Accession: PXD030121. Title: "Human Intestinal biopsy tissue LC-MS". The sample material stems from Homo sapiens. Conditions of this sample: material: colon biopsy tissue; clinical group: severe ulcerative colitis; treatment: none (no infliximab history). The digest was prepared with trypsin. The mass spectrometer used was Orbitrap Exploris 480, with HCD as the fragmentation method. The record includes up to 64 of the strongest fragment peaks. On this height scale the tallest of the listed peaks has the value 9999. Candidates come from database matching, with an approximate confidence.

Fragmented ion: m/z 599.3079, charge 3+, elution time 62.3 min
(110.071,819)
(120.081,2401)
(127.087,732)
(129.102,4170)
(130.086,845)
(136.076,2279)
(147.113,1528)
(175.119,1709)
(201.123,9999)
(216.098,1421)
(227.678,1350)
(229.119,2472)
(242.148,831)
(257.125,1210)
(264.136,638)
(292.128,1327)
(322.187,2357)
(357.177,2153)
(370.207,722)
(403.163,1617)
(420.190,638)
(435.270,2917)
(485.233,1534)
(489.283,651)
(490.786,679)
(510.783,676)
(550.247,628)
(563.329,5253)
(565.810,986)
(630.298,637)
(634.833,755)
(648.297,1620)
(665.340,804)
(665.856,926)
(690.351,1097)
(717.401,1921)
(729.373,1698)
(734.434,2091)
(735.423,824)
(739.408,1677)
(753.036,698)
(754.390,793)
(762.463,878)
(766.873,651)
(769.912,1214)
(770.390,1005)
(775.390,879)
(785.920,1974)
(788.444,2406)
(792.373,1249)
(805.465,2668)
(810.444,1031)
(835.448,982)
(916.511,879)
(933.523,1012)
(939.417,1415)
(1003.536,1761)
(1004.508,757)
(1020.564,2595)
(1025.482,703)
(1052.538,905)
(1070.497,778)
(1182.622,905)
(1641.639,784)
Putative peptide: DLQQYQSQAK(carb)QLFR (confidence 90%)
Mods: carbamylation on K10
Mass error: +0.3 ppm
Backbone bonds with an ion: 12 of 13
Protein: Vesicle-trafficking protein SEC22b (SEC22B, O75396)
Position in protein: 29-42
Taxon: Homo sapiens
Precursor neutral mass: 1794.902 Da
Stretches of unproven order: D1-L2
Fragment ions: 201.123 [a2] | 563.329 [y4] | 435.270 [y3] | 805.465 [y6] | 1020.564 [y8] | 229.119 [b2] | 788.444 [y6-NH3] | 120.081 [Imm-F] | 322.187 [y2] | 136.076 [Imm-Y] | 357.177 [b3] | 734.434 [y5] | 717.401 [y5-NH3] | 1003.536 [y8-NH3] | 175.119 [y1] | 648.297 [b5] | 485.233 [b4] | 216.098 [int. QS] | 292.128 [int. QY] | 257.125 [int. QQ] | 933.523 [y7] | 565.810 [y9-H2O 2+] | 775.390 [y12-H2O 2+] | 916.511 [y7-NH3] | 242.148 [int. LQ] | 370.207 [int. LQQ] | 510.783 [y8 2+] | 264.136 [int. QY-CO] | 420.190 [int. QQY]